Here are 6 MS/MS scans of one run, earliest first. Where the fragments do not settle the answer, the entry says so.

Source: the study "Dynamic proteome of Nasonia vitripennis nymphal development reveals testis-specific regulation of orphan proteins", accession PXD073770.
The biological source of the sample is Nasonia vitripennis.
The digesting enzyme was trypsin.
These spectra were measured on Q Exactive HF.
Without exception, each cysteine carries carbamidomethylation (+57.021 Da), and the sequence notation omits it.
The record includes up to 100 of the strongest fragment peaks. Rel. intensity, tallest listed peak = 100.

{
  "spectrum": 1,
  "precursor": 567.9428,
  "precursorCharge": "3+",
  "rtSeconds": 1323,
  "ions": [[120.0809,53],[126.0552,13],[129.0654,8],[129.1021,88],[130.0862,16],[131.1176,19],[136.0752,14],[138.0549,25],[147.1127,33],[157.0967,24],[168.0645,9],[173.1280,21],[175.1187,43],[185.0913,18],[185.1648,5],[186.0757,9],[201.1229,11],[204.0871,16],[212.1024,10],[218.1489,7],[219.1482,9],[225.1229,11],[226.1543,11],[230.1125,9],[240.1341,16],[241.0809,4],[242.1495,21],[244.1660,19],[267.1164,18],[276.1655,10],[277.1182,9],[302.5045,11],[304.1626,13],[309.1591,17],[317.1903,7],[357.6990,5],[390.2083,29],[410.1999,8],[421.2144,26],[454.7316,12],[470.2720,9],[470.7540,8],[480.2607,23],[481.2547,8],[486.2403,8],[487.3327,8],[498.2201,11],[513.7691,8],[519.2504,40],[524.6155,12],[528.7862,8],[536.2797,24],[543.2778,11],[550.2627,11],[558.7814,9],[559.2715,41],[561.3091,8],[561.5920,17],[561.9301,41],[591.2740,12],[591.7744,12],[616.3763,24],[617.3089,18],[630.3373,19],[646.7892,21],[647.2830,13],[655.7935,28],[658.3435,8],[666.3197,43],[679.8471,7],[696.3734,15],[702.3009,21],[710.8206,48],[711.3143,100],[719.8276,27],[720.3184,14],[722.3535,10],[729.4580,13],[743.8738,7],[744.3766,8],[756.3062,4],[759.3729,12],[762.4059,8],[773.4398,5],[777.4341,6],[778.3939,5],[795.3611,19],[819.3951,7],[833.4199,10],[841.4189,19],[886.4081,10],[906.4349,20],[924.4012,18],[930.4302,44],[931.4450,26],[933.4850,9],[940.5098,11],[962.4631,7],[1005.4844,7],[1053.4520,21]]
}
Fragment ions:
- 175.1187: y1 +R
- 317.1903: y3 +AA
- 480.2607: y4 +Y
- 617.3089: y5 +H
- 309.1591: y5++
- 543.2778: y10++
- 722.3535: y13++ +DDK
- 241.0809: b2-NH3
- 719.8276: b13-NH3++
- 230.1125: a2
- 561.5920: parent-H2O+++
- 561.9301: parent-NH3+++
- 136.0752: imm(Y)
Call: QEDDKGNSPLHYAAR at M+1
Match probability: 0.35
Also possible: other (prob. 0.65)

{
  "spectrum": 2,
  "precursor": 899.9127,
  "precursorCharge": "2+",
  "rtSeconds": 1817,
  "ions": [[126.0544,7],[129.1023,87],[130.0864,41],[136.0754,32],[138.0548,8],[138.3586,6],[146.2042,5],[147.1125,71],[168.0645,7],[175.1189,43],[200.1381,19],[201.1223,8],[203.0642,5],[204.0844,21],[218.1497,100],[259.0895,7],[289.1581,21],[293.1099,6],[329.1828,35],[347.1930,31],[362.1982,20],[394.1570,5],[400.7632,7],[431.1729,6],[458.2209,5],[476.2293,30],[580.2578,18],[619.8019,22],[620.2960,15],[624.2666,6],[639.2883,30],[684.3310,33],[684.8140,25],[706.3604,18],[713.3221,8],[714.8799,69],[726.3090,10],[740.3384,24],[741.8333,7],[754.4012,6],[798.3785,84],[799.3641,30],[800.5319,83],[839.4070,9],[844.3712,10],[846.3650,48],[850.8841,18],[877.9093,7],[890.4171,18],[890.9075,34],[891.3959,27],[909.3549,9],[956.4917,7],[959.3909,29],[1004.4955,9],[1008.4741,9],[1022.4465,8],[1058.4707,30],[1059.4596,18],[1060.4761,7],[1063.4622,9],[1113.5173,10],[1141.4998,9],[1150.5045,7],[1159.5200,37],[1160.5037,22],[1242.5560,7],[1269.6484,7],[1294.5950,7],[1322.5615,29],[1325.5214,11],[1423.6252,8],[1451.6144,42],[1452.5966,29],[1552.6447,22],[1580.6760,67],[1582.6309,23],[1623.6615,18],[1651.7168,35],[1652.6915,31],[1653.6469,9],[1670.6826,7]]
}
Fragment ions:
- 147.1125: y1 +K
- 218.1497: y2 +A
- 347.1930: y3 +E
- 476.2293: y4 +E
- 639.2883: y5 +Y
- 740.3384: y6 +T
- 839.4070: y7 +V
- 619.8019: y10++ +QRD
- 684.3310: y11++ +E
- 741.8333: y12++ +D
- 798.3785: y13++ +L
- 203.0642: b2 +SD
- 431.1729: b4 +LD
- 844.3712: b7 +EQR
- 959.3909: b8 +D
- 1058.4707: b9 +V
- 1159.5200: b10 +T
- 580.2578: b10++
- 1322.5615: b11 +Y
- 1451.6144: b12 +E
- 726.3090: b12++
- 1580.6760: b13 +E
- 1651.7168: b14 +A
- 129.1023: y1-H2O
- 130.0864: y1-NH3
- 200.1381: y2-H2O
- 201.1223: y2-NH3
- 329.1828: y3-H2O
- 458.2209: y4-H2O
- 1141.4998: b10-H2O
- 1423.6252: a12
- 890.4171: parent-H2O++
- 890.9075: parent-NH3++
- 259.0895: internal EE
- 293.1099: internal YE
- 394.1570: internal TYE
- 136.0754: imm(Y)
Call: SDLDEQRDVTYEEAK at M+1
Match probability: 0.99
Mods: none
Formula: C74H116N20O32
Intensity explained: 57%
Cleavages seen: 12 of 14
Source protein: Ras-related protein Rab-14 (A0A7M7TBW2)
Position in protein: 126-140
Order not shown by the fragments: S1-D2, Q6-R7

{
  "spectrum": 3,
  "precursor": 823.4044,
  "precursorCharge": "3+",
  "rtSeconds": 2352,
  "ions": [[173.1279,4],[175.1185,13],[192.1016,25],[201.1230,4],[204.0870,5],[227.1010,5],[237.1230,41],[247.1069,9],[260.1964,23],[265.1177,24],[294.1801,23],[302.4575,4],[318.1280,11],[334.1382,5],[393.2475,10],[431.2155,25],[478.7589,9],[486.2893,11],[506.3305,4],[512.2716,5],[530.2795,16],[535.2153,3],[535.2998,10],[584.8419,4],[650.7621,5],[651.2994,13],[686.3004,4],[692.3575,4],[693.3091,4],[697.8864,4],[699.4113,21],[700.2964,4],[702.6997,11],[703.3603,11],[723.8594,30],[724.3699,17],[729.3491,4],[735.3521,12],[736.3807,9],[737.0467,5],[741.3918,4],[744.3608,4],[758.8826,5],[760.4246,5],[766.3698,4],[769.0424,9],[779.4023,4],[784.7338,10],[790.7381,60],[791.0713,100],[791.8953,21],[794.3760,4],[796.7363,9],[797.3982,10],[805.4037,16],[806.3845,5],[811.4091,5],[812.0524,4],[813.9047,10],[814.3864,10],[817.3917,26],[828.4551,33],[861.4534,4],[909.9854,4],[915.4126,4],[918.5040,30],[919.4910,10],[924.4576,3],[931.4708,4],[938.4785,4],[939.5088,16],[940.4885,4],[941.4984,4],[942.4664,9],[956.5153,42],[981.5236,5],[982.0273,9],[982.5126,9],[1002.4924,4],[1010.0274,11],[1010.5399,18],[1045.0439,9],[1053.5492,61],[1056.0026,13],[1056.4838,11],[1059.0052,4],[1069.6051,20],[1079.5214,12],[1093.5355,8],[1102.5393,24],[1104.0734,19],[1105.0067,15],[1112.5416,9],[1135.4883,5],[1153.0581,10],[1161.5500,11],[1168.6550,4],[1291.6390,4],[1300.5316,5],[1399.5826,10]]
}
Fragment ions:
- 260.1964: y2 +LK
- 486.2893: y4 +PE
- 699.4113: y6 +GR
- 828.4551: y7 +E
- 956.5153: y8 +Q
- 478.7589: y8++
- 1069.6051: y9 +I
- 535.2998: y9++
- 1168.6550: y10 +V
- 584.8419: y10++
- 697.8864: y12++ +PE
- 741.3918: y13++ +S
- 918.5040: y16++ +PTR
- 1059.0052: y19++ +GGS(ph)
- 1102.5393: y20++ +S
- 1153.0581: y21++ +T
- 769.0424: y21+++
- 265.1177: b2 +YT
- 1300.5316: b12
- 650.7621: b12++
- 1399.5826: b13 +V
- 700.2964: b13++
- 1105.0067: b20++
- 1161.5500: b21++ +L
- 861.4534: y15-NH3++
- 909.9854: y16-NH3++
- 981.5236: y18-H3PO4++
- 1010.0274: y19-H3PO4++
- 1053.5492: y20-H3PO4++
- 1093.5355: y20-H2O++
- 1104.0734: y21-H3PO4++
- 247.1069: b2-H2O
- 334.1382: b3-H2O
- 535.2153: b6-H3PO4
- 651.2994: b13-H3PO4++
- 1056.0026: b20-H3PO4++
- 1112.5416: b21-H3PO4++
- 237.1230: a2
- 790.7381: parent-H3PO4+++
- 817.3917: parent-H2O+++
- 227.1010: internal PE
- 791.0713: parent-H3PO4+++ iso1
- 982.0273: y18-H3PO4++ iso1
Call: YTSGGS(ph)PTRSPEVIQEGRPELK
Match probability: 0.95
Mods: phosphorylation on S6
Formula: C102H167N30O39P
Intensity explained: 59%
Cleavages seen: 14 of 21
Order not shown by the fragments: G4-S6, P7-R9, P11-E12, G17-R18, P19-E20

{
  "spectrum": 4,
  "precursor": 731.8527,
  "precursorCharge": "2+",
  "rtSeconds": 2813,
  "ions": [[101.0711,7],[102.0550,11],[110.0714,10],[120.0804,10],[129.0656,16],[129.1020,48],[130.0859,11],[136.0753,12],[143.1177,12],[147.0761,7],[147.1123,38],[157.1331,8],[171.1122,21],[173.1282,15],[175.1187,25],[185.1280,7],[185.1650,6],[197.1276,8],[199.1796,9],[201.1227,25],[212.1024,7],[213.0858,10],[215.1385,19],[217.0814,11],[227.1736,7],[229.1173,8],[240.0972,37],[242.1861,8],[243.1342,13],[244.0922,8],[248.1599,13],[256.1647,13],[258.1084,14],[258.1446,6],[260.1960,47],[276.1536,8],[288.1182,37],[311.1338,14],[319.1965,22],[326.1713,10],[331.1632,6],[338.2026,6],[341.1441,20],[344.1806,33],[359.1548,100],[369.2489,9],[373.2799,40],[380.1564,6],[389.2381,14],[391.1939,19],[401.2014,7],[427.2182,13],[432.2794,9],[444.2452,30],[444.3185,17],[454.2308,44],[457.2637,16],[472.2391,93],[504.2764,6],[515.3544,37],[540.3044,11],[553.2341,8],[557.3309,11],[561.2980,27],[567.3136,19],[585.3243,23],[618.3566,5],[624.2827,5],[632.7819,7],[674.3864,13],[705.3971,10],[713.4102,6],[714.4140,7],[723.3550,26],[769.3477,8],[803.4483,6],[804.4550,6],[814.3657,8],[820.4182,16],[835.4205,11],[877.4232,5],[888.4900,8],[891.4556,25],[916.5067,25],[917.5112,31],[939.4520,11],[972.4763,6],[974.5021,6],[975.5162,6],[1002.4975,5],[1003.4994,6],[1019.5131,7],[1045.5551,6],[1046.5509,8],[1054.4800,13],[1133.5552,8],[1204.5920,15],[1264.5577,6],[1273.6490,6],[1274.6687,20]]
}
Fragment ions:
- 147.1123: y1 +K
- 248.1599: y2 +T
- 319.1965: y3 +A
- 432.2794: y4 +L
- 618.3566: y5 +W
- 705.3971: y6 +S
- 820.4182: y7 +D
- 891.4556: y8 +A
- 1019.5131: y9 +Q
- 1133.5552: y10 +N
- 1204.5920: y11 +A
- 258.1084: b2 +EQ
- 129.1020: y1-H2O
- 130.0859: y1-NH3
- 240.0972: b2-H2O
- 311.1338: b3-H2O
- 553.2341: b5-H2O
- 102.0550: a1
- 101.0711: imm(Q)
Call: EQANQADSWLATK at M+1
Match probability: 0.99
Mods: none
Formula: C62H96N18O23
Intensity explained: 20%
Cleavages seen: 11 of 12
Order not shown by the fragments: E1-Q2

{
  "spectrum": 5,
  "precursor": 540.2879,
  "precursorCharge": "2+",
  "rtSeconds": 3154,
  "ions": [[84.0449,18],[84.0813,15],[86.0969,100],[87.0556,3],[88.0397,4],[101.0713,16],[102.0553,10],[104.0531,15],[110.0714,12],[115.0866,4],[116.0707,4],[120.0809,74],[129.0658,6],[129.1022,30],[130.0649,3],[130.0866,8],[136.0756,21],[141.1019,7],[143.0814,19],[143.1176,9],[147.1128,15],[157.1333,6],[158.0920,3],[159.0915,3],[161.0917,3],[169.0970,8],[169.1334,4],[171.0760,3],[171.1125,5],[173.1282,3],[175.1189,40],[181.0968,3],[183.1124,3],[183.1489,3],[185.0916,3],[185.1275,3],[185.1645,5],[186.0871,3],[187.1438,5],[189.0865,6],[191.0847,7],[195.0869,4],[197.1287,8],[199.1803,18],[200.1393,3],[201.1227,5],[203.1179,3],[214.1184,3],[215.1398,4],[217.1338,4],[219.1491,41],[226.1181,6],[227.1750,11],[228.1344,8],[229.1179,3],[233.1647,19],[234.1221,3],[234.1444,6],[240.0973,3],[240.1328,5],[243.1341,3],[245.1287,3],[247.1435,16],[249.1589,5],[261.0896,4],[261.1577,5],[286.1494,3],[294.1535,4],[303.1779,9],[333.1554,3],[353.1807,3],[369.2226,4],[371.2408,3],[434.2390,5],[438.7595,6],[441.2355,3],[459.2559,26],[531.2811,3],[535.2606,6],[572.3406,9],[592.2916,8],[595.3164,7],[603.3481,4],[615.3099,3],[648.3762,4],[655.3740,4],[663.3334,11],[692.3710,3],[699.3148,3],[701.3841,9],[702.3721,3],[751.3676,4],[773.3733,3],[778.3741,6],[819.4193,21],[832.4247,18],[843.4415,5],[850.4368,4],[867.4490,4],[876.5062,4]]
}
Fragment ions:
- 147.1128: y1 +K
- 234.1444: y2 +S
- 459.2559: y4 +PQ
- 572.3406: y5 +L
- 701.3841: y6 +E
- 832.4247: y7 +M
- 247.1435: b2 +VF
- 129.1022: y1-H2O
- 130.0866: y1-NH3
- 219.1491: a2
- 84.0449: imm(E-H2O)
- 84.0813: imm(K-NH3)
- 86.0969: imm(L/I)
- 101.0713: imm(Q)
- 102.0553: imm(E)
- 104.0531: imm(M)
- 120.0809: imm(F)
Call: VFMELPQSK at M+1
Match probability: 0.85
Also possible: other (prob. 0.15)
Mods: none
Formula: C49H79N11O14S
Intensity explained: 46%
Cleavages seen: 6 of 8
Source protein: Protein odr-4 homolog (100121663, A0A7M7LJK0)
Position in protein: 359-367
Order not shown by the fragments: V1-F2, P6-Q7

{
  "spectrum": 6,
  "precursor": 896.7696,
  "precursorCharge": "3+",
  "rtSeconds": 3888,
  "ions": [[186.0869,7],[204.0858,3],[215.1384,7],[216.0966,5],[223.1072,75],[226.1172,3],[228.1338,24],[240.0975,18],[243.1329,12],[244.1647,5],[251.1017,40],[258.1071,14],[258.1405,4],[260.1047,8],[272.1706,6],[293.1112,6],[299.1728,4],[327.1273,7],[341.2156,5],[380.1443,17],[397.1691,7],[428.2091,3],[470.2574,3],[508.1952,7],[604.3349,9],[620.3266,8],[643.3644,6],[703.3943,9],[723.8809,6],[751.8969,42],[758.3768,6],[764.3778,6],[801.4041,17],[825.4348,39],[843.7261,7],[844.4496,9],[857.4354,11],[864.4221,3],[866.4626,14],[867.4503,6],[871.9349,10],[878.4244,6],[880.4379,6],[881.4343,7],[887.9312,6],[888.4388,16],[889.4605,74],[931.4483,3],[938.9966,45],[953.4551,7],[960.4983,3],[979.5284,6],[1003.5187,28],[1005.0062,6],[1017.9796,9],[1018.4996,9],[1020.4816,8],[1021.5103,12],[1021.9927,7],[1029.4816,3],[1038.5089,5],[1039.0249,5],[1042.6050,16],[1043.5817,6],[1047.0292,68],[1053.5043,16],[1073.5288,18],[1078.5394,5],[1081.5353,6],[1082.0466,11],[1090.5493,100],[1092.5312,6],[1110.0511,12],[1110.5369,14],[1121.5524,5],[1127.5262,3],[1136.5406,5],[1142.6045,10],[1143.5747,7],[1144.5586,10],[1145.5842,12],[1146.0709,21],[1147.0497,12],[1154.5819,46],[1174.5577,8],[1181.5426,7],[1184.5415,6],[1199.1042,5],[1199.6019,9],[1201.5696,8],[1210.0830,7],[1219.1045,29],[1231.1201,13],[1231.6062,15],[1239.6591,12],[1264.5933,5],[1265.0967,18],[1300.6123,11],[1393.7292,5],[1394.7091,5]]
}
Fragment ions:
- 272.1706: y2 +PR
- 1042.6050: y9
- 643.3644: y11++ +SR
- 751.8969: y13++ +GC
- 825.4348: y14++ +F
- 889.4605: y15++ +Q
- 938.9966: y16++ +V
- 1003.5187: y17++ +E
- 1047.0292: y18++ +S
- 1090.5493: y19++ +S
- 1154.5819: y20++ +Q
- 1219.1045: y21++ +E
- 1300.6123: y22++ +Y
- 251.1017: b2 +SY
- 380.1443: b3 +E
- 508.1952: b4 +Q
- 1038.5089: y18-NH3++
- 1081.5353: y19-H2O++
- 1082.0466: y19-NH3++
- 1145.5842: y20-H2O++
- 1146.0709: y20-NH3++
- 1210.0830: y21-H2O++
- 223.1072: a2
- 216.0966: internal QS
- 228.1338: internal VQ
- 240.0975: internal EQ-H2O
- 258.1071: internal EQ
- 293.1112: internal YE
- 341.2156: internal LIN
Call: SYEQSSEVQFGCSRPGYILINPR at M+1
Match probability: 0.90
Mods: only the fixed ones
Formula: C117H179N33O38S
Intensity explained: 58%
Cleavages seen: 13 of 22
Order not shown by the fragments: G11-C12, S13-R14, P15-N21, P22-R23